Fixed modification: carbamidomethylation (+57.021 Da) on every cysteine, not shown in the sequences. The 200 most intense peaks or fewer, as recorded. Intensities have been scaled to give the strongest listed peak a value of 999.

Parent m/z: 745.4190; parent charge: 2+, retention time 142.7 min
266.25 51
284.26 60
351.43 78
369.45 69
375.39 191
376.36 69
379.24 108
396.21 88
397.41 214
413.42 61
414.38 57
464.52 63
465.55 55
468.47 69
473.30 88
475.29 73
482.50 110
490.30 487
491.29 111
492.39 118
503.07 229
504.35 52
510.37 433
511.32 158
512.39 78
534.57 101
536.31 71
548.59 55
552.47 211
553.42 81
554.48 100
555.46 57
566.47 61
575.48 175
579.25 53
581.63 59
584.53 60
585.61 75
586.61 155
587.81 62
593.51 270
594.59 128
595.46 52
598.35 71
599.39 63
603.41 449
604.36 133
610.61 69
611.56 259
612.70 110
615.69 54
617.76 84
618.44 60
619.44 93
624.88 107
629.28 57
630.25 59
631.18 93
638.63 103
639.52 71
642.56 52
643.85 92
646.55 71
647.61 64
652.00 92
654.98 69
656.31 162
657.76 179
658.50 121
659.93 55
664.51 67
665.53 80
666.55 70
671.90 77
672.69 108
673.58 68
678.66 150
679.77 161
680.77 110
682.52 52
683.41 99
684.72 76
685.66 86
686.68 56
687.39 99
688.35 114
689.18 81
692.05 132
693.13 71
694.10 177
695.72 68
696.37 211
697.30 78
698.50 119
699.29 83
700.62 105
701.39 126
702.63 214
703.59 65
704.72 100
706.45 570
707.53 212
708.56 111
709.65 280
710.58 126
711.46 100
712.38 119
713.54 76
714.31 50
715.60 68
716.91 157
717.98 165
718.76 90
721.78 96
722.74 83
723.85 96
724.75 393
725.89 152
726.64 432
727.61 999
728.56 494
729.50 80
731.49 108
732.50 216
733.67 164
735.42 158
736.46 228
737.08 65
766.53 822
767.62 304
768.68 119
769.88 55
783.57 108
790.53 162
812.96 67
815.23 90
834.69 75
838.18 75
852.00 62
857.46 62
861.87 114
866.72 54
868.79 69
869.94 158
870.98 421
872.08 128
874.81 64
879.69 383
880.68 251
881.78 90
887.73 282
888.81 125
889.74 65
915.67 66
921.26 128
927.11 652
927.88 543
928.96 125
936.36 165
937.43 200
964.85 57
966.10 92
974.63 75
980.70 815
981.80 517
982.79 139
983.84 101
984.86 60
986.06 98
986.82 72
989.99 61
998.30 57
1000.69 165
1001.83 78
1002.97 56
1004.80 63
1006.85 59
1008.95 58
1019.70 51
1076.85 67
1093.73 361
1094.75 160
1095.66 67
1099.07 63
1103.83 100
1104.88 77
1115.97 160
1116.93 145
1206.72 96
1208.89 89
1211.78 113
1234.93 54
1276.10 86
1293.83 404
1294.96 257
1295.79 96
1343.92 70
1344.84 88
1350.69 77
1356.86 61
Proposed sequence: PVSLLTLYLDNNK 0.99
Matched intensity: 33% | Cleavages seen: 10 of 12 | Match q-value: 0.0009 | Source protein: Lumican (LUM, P51884) | Position in protein: 204-216 | Taxon: Homo sapiens | Peptide ends: one end was not made by the enzyme | Order not fixed by the main ion series: P1-V2
Annotated peaks: 266.25 = b3-H2O; 284.26 = b3; 369.45 = a4; 375.39 = y3; 376.36 = y3 iso1; 397.41 = b4; 482.50 = a5; 490.30 = y4; 491.29 = y4 iso1; 492.39 = b5-H2O; 510.37 = b5; 511.32 = b5 iso1; 593.51 = b6-H2O; 594.59 = b6-H2O iso1; 603.41 = y5; 604.36 = y5 iso1; 611.56 = b6; 612.70 = b6 iso1; 724.75 = b7; 725.89 = b7 iso1; 736.46 = precursor-H2O^2; 766.53 = y6; 767.62 = y6 iso1; 879.69 = y7; 880.68 = y7 iso1; 887.73 = b8; 888.81 = b8 iso1; 980.70 = y8; 981.80 = y8 iso1; 1000.69 = b9; 1001.83 = b9 iso1; 1093.73 = y9; 1094.75 = y9 iso1; 1206.72 = y10; 1211.78 = b11-H2O; 1293.83 = y11; 1294.96 = y11 iso1; 1343.92 = b12

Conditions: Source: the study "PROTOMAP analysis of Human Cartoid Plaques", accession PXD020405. The sample was prepared from Homo sapiens. Experimental condition: material: carotid atherosclerotic plaque tissue; clinical group: carotid atherosclerosis; method: SDS-PAGE in-gel tryptic digest, label-free LC-MS/MS; fraction: gel band 9. The enzyme used for digestion was trypsin. The fragmentation method was CID. Fragment tolerance: 0.5 m/z.